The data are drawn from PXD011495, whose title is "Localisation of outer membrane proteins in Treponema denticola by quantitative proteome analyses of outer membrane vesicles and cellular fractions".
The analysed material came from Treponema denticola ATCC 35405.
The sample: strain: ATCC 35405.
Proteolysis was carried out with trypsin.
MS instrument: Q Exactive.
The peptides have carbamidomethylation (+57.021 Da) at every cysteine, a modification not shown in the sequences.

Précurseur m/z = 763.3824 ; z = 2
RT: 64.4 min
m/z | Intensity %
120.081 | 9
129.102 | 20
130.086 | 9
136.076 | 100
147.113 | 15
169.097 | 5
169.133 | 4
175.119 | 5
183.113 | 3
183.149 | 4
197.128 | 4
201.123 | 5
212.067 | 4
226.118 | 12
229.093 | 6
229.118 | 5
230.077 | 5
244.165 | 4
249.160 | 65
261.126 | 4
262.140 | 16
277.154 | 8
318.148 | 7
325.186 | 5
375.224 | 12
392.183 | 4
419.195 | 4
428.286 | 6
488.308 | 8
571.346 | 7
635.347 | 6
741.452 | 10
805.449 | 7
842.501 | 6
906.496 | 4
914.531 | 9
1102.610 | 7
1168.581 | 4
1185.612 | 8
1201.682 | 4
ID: YIDNNTGLM(ox)ILDK (0.99)
Mods: oxidation on M9; Chemical formula: C66H108N16O23S; Precursor error: +0.6 ppm; Explained intensity: 79%; Bonds covered: 9 of 12; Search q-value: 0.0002; Measured neutral mass: 1524.750 Da
Peak labels:
129.102  y1-H2O
130.086  y1-NH3
136.076  Y immonium
147.113  y1
201.123  int(ID-CO)
229.093  int(NN)
229.118  int(ID)
230.077  int(DN)
249.160  a2
261.126  int(LM(ox))
262.140  y2
277.154  b2
318.148  int(GLM(ox))
375.224  y3
392.183  b3
419.195  int(TGLM(ox))
488.308  y4
571.346  y5-CH4SO
635.347  y5
741.452  y7-CH4SO
805.449  y7
842.501  y8-CH4SO
906.496  y8
1185.612  y11-CH4SO